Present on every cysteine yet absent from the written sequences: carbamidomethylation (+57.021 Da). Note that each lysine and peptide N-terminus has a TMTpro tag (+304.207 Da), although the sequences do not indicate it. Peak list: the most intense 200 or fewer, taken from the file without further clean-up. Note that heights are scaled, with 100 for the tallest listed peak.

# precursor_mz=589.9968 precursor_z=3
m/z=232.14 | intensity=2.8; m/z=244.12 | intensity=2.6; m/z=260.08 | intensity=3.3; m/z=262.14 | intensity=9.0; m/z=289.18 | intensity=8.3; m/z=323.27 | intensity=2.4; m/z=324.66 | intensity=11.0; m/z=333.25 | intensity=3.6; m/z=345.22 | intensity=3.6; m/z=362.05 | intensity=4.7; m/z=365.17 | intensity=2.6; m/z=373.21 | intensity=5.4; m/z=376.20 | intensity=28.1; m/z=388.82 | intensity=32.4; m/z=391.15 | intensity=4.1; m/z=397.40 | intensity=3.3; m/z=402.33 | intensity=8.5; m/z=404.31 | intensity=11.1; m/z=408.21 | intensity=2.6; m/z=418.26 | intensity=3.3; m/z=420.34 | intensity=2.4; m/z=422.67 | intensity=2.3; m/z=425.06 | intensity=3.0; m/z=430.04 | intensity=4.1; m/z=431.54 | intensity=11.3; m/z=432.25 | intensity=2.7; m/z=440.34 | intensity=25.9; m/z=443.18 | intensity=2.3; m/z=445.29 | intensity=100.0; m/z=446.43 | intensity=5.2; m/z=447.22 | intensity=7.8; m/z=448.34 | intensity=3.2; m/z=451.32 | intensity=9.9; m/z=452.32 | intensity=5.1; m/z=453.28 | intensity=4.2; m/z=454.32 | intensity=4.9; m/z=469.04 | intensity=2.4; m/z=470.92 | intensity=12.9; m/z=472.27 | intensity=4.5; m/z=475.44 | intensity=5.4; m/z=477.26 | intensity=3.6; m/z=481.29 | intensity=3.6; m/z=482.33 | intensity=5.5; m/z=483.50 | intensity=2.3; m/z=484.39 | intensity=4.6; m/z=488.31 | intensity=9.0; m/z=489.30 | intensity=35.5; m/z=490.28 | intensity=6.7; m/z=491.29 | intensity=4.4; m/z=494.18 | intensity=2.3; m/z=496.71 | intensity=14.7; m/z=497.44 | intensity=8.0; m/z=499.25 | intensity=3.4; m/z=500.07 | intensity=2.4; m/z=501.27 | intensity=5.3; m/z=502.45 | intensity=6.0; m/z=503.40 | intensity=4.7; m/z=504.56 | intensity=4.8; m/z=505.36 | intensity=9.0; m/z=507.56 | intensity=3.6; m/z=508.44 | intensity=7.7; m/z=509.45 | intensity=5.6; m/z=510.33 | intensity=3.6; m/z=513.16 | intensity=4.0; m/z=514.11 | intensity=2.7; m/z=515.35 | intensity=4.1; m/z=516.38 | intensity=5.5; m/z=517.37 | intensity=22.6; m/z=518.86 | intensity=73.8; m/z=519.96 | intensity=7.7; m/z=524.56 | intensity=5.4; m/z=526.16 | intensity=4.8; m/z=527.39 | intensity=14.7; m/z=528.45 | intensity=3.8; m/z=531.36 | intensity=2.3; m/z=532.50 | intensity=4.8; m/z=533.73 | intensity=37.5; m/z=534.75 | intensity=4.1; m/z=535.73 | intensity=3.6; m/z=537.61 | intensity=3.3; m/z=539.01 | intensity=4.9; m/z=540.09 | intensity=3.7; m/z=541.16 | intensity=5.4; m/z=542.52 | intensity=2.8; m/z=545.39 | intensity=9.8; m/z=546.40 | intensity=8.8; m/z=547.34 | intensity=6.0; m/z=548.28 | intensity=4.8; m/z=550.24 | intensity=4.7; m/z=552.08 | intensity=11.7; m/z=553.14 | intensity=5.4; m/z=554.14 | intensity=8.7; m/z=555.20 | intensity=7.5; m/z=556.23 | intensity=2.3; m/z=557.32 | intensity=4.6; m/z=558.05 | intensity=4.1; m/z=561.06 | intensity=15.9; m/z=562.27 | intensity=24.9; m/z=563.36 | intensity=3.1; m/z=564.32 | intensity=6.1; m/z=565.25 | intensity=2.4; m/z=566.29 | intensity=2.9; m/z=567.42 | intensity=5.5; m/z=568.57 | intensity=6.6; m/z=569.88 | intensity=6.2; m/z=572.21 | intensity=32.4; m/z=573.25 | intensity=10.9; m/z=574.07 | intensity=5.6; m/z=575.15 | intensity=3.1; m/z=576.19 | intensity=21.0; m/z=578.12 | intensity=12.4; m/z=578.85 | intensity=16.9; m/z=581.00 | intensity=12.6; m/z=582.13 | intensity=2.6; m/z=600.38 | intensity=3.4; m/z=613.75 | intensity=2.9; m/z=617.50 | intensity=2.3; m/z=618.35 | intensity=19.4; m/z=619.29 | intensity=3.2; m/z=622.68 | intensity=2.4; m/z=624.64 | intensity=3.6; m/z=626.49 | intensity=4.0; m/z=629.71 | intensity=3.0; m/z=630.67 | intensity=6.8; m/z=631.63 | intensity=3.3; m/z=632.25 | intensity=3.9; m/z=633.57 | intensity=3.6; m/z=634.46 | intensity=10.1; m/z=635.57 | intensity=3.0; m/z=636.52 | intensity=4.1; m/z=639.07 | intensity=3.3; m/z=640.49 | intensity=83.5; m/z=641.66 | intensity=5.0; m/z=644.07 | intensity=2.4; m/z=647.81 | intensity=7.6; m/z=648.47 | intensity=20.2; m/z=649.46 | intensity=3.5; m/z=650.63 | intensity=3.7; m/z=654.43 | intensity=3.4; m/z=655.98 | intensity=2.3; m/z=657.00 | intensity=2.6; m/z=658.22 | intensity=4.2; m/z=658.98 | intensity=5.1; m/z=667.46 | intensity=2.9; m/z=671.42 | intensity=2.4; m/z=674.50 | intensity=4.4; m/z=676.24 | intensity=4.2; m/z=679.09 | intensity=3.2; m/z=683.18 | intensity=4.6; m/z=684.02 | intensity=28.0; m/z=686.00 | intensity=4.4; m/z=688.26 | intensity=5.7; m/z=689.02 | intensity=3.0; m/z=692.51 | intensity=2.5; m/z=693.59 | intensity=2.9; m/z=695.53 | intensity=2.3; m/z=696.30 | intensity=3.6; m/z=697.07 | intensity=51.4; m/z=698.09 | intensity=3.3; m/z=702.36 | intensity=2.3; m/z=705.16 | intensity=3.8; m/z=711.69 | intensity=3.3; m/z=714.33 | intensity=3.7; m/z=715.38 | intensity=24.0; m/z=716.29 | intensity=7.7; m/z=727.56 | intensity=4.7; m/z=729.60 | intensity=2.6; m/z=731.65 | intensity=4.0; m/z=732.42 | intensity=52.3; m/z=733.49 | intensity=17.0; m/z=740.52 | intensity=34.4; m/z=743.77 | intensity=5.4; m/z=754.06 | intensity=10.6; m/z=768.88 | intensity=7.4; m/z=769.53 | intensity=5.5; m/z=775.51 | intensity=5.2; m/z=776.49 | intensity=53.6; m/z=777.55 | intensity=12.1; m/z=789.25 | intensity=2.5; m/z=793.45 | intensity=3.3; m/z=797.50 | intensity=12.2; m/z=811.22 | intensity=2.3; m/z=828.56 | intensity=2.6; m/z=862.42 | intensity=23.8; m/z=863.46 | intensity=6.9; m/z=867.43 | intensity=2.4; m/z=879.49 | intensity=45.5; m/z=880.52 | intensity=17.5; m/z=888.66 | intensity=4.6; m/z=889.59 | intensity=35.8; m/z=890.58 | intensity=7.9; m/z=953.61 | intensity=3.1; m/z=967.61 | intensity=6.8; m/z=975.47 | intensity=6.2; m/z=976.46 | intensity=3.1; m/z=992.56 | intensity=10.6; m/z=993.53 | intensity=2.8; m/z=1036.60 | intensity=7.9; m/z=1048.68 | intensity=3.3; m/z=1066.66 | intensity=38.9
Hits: {"VLMQLFNEINSR": "near certain"}
Mass error: +0.7 ppm; Matched intensity: 49%; Backbone bonds with an ion: 11 of 11; Protein match: Plasma membrane calcium-transporting ATPase 4 (ATP2B4, P23634); Protein positions: 968-979; Organism: Homo sapiens; Observed mass: 1766.969 Da; Termini: one end was not made by the enzyme; Residues the ladder does not order: none
Annotated peaks: 445.29 -> b5^2+, 640.49 -> b8^2+, 518.86 -> b6^2+, 776.49 -> b4, 732.42 -> y6, 697.07 -> b9^2+, 879.49 -> y7, 889.59 -> b5, 489.30 -> y4, 388.82 -> b4^2+, 376.20 -> y3, 440.34 -> y7^2+, 715.38 -> y6-NH3, 862.42 -> y7-NH3, 517.37 -> b2, 576.19 -> b7^2+, 648.47 -> b3, 618.35 -> y5, 880.52 -> y7 isotope, 733.49 -> y6 isotope, 561.06 -> y9^2+, 496.71 -> y8^2+, 797.50 -> b11^2+, 777.55 -> b4 isotope, 404.31 -> b1, 754.06 -> b10^2+, 992.56 -> y8, 262.14 -> y2, 890.58 -> b5 isotope, 716.29 -> y6-NH3 isotope, 863.46 -> y7-NH3 isotope, 490.28 -> y4 isotope, 649.46 -> b3 isotope, 619.29 -> y5 isotope, 993.53 -> y8 isotope

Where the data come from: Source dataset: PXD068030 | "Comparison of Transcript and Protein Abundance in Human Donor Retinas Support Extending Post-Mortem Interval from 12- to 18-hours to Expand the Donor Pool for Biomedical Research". The sample is from Homo sapiens. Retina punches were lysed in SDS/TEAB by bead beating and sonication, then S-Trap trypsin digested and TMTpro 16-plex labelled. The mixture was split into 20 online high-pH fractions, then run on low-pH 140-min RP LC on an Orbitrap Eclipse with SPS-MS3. Sample conditions: material: retina (macular punch inferior to fovea); mixed in multiplex: post-mortem interval 12 h and 18 h, 7 donors; fraction: high pH fraction 40% acetonitrile. Digest: trypsin. Setup: Orbitrap Eclipse, CID. Fragments were measured at unit resolution, so match them within 0.5 m/z.